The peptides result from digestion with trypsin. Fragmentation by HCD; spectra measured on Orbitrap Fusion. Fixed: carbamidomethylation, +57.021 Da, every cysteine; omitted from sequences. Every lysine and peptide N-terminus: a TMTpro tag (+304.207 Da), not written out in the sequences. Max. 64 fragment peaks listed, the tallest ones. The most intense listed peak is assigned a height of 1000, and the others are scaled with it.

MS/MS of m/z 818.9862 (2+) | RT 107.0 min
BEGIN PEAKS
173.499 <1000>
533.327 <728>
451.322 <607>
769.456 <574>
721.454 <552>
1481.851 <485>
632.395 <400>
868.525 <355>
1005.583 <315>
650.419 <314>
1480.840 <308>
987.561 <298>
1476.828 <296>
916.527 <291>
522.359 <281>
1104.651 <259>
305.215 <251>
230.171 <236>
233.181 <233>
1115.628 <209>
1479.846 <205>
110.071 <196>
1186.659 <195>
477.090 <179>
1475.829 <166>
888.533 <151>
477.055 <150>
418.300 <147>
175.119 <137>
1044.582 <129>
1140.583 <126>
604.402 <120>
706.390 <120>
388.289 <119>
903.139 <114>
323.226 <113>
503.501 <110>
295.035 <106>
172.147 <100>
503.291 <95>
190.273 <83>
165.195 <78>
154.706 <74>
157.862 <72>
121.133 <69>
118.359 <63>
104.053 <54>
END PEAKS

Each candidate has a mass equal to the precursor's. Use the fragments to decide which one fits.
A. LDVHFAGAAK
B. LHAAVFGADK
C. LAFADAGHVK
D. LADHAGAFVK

A, peptide LDVHFAGAAK. For the b and y ions, the match counts are 17 for A, 3 for B, 3 for C and 3 for D.

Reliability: 99%
Peak identities:
* 533.327 = b2
* 451.322 = y1
* 769.456 = b4
* 721.454 = y5
* 632.395 = b3
* 868.525 = y6
* 1005.583 = y7
* 650.419 = y4
* 987.561 = b6
* 916.527 = b5
* 522.359 = y2
* 1104.651 = y8
* 305.215 = cleaved tag
* 1115.628 = b8
* 110.071 = imm H
* 1186.659 = b9
* 888.533 = a5
* 418.300 = b1
* 1044.582 = b7
* 604.402 = a3
* 503.291 = y7^2+